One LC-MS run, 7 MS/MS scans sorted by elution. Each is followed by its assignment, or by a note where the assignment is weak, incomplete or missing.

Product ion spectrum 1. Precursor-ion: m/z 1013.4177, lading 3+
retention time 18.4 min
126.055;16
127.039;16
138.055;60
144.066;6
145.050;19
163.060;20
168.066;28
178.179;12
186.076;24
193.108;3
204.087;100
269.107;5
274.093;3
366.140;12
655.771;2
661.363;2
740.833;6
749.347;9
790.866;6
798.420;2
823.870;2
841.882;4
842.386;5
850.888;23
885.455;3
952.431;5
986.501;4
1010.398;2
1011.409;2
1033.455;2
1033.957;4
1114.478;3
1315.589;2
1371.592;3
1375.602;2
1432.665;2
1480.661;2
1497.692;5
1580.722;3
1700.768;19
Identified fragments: {"661.363": "y6", "798.420": "y7", "885.455": "y8", "986.501": "y9", "269.107": "b2", "138.055": "HexNAc fragment oxonium", "144.066": "HexNAc fragment oxonium", "168.066": "HexNAc-2H2O oxonium", "186.076": "HexNAc-H2O oxonium", "204.087": "HexNAc oxonium", "366.140": "HexHexNAc oxonium", "749.347": "Y0++", "850.888": "Y1++", "952.431": "Y2++", "1033.455": "Y3++", "1114.478": "Y4++", "1497.692": "Y0", "1700.768": "Y1", "1033.957": "Y3++ 13C"}
Matches: {"HMNETSHTQGSLR with an N-glycan of about 1541 Da, composition not settled": "fairly confident, 90%"}

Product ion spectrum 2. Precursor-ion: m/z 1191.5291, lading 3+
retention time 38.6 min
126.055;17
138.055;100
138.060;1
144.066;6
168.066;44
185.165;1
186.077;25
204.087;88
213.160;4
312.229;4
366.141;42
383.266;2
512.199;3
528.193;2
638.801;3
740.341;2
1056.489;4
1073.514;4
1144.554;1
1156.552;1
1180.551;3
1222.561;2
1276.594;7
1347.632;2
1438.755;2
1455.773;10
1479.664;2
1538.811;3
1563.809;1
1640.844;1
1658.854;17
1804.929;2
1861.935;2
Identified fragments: {"1073.514": "y10", "1144.554": "y11", "213.160": "b2", "312.229": "b3", "383.266": "b4", "1056.489": "y10-NH3", "185.165": "a2", "138.055": "HexNAc fragment oxonium", "144.066": "HexNAc fragment oxonium", "168.066": "HexNAc-2H2O oxonium", "186.077": "HexNAc-H2O oxonium", "204.087": "HexNAc oxonium", "366.141": "HexHexNAc oxonium", "528.193": "Hex2HexNAc oxonium", "1455.773": "Y0", "1658.854": "Y1", "1861.935": "Y2"}
Matches: {"VLVAPPSEEANTTK plus an N-glycan near 2117 Da; its composition is open": "fairly confident, 90%"}

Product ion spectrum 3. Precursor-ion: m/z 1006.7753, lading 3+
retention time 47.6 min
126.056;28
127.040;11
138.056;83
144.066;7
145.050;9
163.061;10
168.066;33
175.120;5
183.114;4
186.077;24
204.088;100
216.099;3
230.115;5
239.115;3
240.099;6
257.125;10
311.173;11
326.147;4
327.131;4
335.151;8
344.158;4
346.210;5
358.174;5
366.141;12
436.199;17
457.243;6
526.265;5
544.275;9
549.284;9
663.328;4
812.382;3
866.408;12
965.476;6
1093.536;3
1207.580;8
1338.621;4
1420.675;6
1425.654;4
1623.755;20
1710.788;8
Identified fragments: none made
Matches: none found

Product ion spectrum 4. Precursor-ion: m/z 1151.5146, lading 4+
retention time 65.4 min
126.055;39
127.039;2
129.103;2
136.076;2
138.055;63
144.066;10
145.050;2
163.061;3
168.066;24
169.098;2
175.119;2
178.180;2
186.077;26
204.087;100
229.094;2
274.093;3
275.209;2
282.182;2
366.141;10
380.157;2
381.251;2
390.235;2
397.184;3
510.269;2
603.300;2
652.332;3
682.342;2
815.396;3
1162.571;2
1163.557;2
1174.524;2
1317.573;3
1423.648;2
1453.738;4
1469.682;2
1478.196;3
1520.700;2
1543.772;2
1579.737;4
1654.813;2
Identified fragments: {"275.209": "y2", "390.235": "y3", "652.332": "y5", "815.396": "y6", "1453.738": "y12", "1654.813": "y14", "129.103": "y1-H2O", "138.055": "HexNAc fragment oxonium", "144.066": "HexNAc fragment oxonium", "168.066": "HexNAc-2H2O oxonium", "186.077": "HexNAc-H2O oxonium", "204.087": "HexNAc oxonium", "366.141": "HexHexNAc oxonium", "1478.196": "Y0++", "1579.737": "Y1++", "169.098": "int PA", "136.076": "Y immonium"}
Matches: {"VDQNDNTSLQWSNPAQQTLYFDDKK plus an N-glycan near 1648 Da; its composition is open": "fairly confident, 90%"}

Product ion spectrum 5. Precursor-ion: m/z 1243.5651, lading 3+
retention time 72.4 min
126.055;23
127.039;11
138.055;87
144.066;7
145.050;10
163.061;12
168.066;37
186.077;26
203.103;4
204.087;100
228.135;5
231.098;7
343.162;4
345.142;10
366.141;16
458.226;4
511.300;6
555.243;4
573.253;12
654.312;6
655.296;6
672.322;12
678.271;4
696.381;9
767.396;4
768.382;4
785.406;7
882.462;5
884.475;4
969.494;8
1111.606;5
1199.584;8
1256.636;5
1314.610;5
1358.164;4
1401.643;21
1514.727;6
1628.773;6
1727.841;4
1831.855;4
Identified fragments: none made
Matches: not identified

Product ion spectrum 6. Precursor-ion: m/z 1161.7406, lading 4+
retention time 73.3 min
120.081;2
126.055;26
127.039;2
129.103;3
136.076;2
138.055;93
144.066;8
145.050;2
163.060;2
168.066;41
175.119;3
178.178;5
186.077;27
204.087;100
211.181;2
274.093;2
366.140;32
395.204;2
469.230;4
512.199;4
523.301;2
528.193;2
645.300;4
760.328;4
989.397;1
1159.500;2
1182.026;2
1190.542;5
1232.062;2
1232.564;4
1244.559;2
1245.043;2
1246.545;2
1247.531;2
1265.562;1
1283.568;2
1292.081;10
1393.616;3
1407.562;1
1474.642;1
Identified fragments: {"175.119": "y1", "395.204": "y3", "645.300": "y5", "760.328": "y6", "989.397": "y8", "1159.500": "y10", "1246.545": "y11", "138.055": "HexNAc fragment oxonium", "144.066": "HexNAc fragment oxonium", "168.066": "HexNAc-2H2O oxonium", "186.077": "HexNAc-H2O oxonium", "204.087": "HexNAc oxonium", "366.140": "HexHexNAc oxonium", "512.199": "HexHexNAcFuc oxonium", "528.193": "Hex2HexNAc oxonium", "1190.542": "Y0++", "1292.081": "Y1++", "1393.616": "Y2++", "1474.642": "Y3++", "120.081": "F immonium", "136.076": "Y immonium"}
Matches: {"FKLDWLGNC(+57.02)SGLNDDSYGYR carrying about 2264 Da of N-glycan of unsettled composition": "fairly confident, 90%"}

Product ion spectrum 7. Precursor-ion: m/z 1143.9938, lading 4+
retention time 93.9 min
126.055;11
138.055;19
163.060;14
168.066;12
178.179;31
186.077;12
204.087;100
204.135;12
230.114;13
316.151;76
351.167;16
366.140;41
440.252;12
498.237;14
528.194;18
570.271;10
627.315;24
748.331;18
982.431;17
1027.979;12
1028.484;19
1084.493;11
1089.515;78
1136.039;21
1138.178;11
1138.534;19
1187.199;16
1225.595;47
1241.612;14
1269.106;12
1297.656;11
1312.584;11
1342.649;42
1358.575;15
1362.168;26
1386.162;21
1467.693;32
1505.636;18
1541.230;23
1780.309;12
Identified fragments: none made
Matches: no peptide assigned

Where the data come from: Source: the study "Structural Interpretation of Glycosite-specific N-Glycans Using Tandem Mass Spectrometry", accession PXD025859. The study develops StrucGP, an algorithm for interpreting site-specific N-glycan structures on intact glycopeptides from tandem mass spectra. Intact glycopeptides from mouse brain, Drosophila cells and a mixture of four standard glycoproteins were analysed, using different combinations of desalting and enrichment columns and exoglycosidase digestions (sialidase, fucosidase, hexosaminidase, galactosidase) to validate the structure assignments. Proteins were proteolysed with trypsin. Instrument: Orbitrap Fusion Lumos (fragmentation by HCD).